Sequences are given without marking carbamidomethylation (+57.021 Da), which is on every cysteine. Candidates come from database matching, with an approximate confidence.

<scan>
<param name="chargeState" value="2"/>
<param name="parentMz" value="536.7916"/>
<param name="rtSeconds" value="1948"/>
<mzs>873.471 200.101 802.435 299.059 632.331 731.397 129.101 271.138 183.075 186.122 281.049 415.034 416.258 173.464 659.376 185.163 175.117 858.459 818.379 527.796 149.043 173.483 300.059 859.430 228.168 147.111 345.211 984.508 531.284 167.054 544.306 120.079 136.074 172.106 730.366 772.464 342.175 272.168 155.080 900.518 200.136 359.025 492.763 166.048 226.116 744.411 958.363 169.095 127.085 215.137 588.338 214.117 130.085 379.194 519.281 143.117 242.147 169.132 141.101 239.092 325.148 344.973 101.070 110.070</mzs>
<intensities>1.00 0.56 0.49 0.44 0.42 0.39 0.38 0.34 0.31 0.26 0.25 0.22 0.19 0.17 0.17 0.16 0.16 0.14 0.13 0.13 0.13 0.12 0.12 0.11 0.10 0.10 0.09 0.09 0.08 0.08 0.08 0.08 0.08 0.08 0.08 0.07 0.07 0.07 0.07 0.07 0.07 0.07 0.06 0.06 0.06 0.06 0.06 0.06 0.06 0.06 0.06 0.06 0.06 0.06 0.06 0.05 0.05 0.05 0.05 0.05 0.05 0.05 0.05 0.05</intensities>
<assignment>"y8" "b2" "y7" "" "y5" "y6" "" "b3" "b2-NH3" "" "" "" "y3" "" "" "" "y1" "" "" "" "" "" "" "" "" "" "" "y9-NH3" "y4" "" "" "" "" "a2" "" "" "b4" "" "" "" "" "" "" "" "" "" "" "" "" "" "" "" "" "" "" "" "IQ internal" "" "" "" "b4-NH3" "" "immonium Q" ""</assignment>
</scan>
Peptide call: AQAAVTDIQR - very high, 99%
PTMs: none
Calculated mass: 1071.5673 Da
Error: +1.3 ppm
Share of listed intensity explained: 46%
Bond coverage: 7 of 9
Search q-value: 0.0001
Observed mass: 1071.569 Da
Residues whose order the peaks leave open: A1-Q2, I8-Q9

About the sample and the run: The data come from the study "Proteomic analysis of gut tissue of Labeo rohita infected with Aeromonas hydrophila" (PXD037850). The sample under study is from Labeo rohita. Sample details: material: intestine tissue; treatment: vehicle (PBS injection); time: 48 hours post infection. The peptides result from digestion with trypsin. Note that the data were acquired on Orbitrap Fusion with HCD fragmentation.